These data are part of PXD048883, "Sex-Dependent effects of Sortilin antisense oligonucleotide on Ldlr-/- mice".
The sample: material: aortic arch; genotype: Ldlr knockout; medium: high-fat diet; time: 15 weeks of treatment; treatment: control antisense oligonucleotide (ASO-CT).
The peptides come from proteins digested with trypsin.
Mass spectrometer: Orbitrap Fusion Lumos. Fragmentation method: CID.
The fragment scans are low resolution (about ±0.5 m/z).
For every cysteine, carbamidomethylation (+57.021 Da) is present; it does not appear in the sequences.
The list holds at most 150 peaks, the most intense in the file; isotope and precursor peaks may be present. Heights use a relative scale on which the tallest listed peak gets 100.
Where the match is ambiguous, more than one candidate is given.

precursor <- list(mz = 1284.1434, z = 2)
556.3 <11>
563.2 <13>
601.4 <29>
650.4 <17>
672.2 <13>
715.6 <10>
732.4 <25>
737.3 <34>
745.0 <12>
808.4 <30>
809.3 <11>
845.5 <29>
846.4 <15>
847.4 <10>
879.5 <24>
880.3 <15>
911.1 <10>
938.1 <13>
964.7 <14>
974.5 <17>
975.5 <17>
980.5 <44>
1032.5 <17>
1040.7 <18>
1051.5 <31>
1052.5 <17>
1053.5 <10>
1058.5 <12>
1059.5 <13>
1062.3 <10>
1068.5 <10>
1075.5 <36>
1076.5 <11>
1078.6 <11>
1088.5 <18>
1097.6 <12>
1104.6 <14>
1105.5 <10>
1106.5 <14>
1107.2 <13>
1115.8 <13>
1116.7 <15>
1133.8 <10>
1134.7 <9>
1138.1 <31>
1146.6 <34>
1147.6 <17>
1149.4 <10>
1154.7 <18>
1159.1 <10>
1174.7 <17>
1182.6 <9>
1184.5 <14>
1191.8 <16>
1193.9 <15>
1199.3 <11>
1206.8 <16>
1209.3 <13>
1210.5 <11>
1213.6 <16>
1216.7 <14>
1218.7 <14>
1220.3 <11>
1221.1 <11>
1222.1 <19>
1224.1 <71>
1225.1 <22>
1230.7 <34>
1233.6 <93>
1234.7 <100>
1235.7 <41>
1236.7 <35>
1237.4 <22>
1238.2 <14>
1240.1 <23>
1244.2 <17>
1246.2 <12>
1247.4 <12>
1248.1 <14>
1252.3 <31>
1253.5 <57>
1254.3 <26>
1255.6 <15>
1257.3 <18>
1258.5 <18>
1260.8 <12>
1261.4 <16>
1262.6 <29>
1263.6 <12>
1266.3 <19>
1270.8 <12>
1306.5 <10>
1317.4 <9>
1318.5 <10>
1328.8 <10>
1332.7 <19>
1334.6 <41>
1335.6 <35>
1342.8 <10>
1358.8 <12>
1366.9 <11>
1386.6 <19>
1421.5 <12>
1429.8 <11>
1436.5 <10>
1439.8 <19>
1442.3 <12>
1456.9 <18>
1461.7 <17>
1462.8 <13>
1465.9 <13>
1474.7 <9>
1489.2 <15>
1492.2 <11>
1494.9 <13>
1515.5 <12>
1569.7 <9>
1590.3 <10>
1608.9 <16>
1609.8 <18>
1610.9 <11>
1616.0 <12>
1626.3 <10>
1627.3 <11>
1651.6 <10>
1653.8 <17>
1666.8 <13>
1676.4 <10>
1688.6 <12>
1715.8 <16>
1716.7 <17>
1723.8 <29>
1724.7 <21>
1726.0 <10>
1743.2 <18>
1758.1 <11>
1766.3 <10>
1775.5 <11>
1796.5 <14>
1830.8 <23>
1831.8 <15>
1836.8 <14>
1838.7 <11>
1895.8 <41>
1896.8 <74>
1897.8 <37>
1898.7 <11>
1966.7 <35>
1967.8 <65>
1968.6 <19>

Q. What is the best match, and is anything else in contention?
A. {"LFVQLAGDDM(+15.99)EVSATELMNILNK": "very high"}

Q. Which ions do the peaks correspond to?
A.
y6 732.4
y7 845.5
y8 974.5
y9 1075.5
y10 1146.6
y11 1233.6
y12 1332.7
y13 1461.7
y14 1608.9
y15 1723.8
y16 1838.7
y17 1895.8
y18 1966.7
b10 1106.5
b12 1334.6
b13 1421.5
y9-NH3 1058.5
b10-H2O 1088.5
b14-H2O 1474.7
y5 or b5 601.4
y7 M+1 846.4
y9 M+1 1076.5
y10 M+1 1147.6
b12 M+1 1335.6
y13 M+1 1462.8
y14 M+1 1609.8
y15 M+1 1724.7

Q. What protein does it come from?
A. Calpain small subunit 1 (Capns1, O88456), residues 104 to 126.